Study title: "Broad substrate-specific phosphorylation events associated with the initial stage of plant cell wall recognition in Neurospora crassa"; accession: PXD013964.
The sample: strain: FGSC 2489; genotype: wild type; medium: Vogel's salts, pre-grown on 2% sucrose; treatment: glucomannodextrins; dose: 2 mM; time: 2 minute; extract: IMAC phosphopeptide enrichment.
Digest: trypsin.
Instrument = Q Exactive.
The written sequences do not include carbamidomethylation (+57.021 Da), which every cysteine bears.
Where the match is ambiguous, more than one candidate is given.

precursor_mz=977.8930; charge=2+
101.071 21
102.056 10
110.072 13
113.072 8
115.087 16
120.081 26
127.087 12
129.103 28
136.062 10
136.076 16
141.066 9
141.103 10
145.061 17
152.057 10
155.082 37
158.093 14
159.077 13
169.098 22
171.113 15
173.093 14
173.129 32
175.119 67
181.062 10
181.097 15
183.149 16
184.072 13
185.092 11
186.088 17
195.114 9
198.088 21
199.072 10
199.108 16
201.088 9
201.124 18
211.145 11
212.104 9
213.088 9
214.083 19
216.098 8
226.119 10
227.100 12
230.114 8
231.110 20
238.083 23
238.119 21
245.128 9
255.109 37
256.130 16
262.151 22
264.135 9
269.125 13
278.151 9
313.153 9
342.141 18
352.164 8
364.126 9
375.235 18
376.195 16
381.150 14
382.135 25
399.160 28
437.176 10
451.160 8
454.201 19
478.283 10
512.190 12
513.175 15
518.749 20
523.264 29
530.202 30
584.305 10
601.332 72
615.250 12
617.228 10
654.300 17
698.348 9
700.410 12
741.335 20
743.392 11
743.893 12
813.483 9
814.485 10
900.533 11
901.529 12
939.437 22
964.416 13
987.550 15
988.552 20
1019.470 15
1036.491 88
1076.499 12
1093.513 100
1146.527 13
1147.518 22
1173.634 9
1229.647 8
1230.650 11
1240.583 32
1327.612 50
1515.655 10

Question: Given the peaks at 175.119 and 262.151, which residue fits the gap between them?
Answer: Here the gap is 87.032, a match for serine (S) with its residue mass of 87.032.

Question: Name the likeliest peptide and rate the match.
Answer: SGS(+79.97)QGMSFGPPTSMFNSR (confidence 0.90); alternatively S(+79.97)GSQGMSFGPPTSMFNSR (confidence 0.10)
Too few site-determining ions to place the modification firmly.

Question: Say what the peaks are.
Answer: 101.071 Imm-Q | 120.081 Imm-F | 145.061 b2 | 158.093 y1-NH3 | 175.119 y1 | 214.083 b3-H3PO4 | 245.128 y2-NH3 | 262.151 y2 | 342.141 b4-H3PO4 | 376.195 y3 | 399.160 b5-H3PO4 | 518.749 y9++ | 523.264 y4 | 530.202 b6-H3PO4 | 654.300 y5 | 741.335 y6 | 939.437 y8 | 1019.470 y9-NH3 | 1036.491 y9 | 1093.513 y10 | 1240.583 y11 | 1327.612 y12

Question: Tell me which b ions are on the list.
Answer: b2.

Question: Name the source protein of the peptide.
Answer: MIF4G domain-containing protein (NCU07868, U9WGE0), residues 1453 to 1470.

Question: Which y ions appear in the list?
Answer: y1, y2, y3, y4, y5, y6, y8, y9, y10, y11 and y12.